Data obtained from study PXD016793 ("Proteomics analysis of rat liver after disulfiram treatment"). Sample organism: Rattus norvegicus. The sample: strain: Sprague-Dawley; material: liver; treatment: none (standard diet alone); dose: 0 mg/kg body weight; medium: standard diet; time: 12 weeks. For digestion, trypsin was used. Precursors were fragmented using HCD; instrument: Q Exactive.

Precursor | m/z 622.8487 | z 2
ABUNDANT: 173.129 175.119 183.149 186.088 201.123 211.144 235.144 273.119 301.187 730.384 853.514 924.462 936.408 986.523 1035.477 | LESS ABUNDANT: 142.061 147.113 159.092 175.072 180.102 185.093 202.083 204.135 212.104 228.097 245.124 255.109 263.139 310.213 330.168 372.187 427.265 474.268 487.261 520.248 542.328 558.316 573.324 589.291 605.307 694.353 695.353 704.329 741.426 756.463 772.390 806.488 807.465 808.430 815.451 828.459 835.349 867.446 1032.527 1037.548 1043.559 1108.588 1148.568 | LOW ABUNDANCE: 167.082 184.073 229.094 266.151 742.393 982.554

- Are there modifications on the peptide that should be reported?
  No modification to report.

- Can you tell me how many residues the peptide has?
  Residue count: 11.

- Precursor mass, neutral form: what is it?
  1243.683 Da, the result of (m/z minus 1.00728) times 2.

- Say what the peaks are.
  147.11: y1
235.14: a2
263.14: b2
427.27: y8^2+
756.46: y7
853.51: y8
982.55: y9

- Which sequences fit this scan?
  VYEPPAQVTLK [99%]
Further peaks fit a co-eluting peptide: TVEVLEPEVTK, charge 2, m/z 622.34; its peaks: b2 201.12, b3 330.17, y5 573.32, y7 815.45, y9 1043.56